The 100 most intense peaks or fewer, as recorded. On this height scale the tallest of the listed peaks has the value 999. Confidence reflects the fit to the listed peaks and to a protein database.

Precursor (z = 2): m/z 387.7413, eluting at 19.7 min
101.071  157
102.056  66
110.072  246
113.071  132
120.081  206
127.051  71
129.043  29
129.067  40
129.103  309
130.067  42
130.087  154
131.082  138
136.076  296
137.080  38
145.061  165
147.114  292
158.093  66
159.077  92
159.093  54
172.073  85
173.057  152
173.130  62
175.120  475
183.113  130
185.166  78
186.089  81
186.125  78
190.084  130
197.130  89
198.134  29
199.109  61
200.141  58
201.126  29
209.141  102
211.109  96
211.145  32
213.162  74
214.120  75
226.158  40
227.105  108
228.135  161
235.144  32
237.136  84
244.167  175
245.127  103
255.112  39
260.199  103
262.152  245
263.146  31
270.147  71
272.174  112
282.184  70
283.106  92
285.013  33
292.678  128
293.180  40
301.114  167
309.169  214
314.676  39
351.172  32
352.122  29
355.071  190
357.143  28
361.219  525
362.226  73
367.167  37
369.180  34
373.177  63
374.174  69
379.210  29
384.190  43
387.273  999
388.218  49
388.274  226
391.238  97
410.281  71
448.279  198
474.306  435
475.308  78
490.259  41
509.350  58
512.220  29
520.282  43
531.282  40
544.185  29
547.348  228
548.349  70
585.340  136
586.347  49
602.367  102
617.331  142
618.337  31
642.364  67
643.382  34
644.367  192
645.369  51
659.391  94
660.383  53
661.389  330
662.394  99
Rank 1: LNVSTIK
Probability: 95%
Modified residues: none
Formula: C34H63N9O11
Calculated monoisotopic mass: 773.4647 Da
Mass error: +4.3 ppm
Explained intensity: 20%
Order not shown by the fragments: S4-T5
Assignments: y1-H2O = 129.10, y1-NH3 = 130.09, y1 = 147.11, a2 = 200.14, b2-NH3 = 211.11, b2 = 228.14, y2 = 260.20, y4 = 448.28, y5 = 547.35, y5 iso1 = 548.35, y6-H2O = 643.38, y6-NH3 = 644.37, y6-NH3 iso1 = 645.37, y6 = 661.39, y6 iso1 = 662.39

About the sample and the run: Species of origin: Saccharomyces cerevisiae. Proteolysis was carried out with trypsin. The spectra were recorded with HCD fragmentation.